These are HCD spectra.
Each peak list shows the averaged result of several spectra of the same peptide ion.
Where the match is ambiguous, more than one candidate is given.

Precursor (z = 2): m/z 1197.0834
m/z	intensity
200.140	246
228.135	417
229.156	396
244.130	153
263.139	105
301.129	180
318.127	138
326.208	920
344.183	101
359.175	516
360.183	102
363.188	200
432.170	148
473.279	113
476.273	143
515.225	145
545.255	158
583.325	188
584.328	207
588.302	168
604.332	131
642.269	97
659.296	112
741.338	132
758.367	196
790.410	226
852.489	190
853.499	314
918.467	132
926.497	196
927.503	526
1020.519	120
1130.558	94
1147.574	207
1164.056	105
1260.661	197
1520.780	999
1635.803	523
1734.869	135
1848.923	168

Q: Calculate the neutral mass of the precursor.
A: That works out to 2392.152 Da: (m/z − 1.00728) × 2.

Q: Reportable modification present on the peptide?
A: The answer is no.

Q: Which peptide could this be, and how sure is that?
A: NLMWNVDPYLQTQWQLSEK
Match confidence: firm

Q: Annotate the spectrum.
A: 1520.780 = y12, 1635.803 = y13, 359.175 = b3, 228.135 = b2, 200.140 = a2, 790.410 = y6, 1147.574 = y9, 363.188 = y3, 1260.661 = y10, 758.367 = b6, 301.129 = internal-WN, 1848.923 = y15, 545.255 = b4, 432.170 = internal-MWN, 515.225 = internal-WNVD, 476.273 = y4, 318.127 = internal-MW, 1734.869 = y14, 918.467 = y7, 741.338 = b6-NH3, 604.332 = y5, 659.296 = b5, 360.183 = b3 iso1, 642.269 = b5-NH3, 1130.558 = y9-NH3